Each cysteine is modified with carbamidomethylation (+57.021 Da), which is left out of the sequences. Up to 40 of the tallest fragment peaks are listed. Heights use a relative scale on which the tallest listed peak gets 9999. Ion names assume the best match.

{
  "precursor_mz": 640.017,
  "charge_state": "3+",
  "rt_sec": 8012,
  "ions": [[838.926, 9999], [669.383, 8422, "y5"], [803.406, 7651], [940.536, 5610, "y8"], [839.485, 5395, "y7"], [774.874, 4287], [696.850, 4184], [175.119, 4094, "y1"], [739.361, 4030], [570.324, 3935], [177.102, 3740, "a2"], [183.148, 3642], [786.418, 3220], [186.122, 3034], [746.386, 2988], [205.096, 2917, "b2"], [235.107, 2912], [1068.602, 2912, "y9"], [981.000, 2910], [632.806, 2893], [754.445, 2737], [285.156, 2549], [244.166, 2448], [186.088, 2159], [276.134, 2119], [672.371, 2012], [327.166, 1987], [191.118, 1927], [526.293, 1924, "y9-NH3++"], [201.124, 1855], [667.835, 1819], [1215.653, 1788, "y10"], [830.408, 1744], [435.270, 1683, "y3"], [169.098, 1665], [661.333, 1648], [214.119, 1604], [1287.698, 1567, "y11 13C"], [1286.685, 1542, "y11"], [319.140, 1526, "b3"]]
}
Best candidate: FGNSLLAFQTGLPHFIR (confidence 0.99)
Modifications: none
Elemental formula: C91H136N24O22
Calculated mass: 1917.0261 Da
Intensity explained: 34%
Precursor neutral mass: 1917.029 Da

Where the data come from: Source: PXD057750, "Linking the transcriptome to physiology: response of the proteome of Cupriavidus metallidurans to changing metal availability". The sample was taken from Cupriavidus metallidurans CH34. The sample: medium: Tris-buffered mineral salt medium with sodium gluconate. Digested with trypsin. Spectra were acquired by HCD fragmentation; the instrument was Orbitrap Exploris 480.